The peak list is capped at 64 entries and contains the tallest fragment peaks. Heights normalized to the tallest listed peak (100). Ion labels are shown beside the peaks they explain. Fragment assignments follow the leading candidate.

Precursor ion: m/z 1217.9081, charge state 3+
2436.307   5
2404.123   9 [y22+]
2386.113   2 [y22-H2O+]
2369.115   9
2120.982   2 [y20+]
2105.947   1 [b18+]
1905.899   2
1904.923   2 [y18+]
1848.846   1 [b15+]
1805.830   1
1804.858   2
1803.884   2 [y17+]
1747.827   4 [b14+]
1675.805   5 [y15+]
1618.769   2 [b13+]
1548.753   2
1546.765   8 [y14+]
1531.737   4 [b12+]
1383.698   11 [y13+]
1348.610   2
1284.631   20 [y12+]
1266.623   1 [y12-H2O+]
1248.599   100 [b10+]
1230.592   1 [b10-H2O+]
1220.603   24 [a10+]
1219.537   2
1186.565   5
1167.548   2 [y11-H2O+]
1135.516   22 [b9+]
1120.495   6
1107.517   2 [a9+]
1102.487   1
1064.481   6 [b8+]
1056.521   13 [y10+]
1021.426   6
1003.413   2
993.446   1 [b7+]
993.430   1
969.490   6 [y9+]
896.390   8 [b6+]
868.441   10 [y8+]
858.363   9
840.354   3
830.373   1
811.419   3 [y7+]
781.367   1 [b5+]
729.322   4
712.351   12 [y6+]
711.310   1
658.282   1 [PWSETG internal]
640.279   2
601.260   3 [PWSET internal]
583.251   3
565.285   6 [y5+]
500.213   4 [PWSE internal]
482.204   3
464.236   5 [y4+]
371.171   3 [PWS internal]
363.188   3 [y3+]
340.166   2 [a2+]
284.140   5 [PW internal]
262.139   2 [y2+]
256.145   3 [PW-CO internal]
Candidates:
1. (+57.02)-FYQERDPAAIPWSETGAEYVVESTGVFTTTDK | more likely than not, 65%

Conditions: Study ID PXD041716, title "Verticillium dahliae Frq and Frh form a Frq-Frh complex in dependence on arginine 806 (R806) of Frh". Species: Verticillium dahliae JR2. Conditions of this sample: strain: JR2; material: mycelium; medium: simulated xylem medium; time: 2 days; extract: GFP pull-down eluate. Peptides were produced with trypsin as the protease. Run on Q Exactive HF. Fragment m/z values are singly charged equivalents where a charge could be assigned, and as recorded otherwise.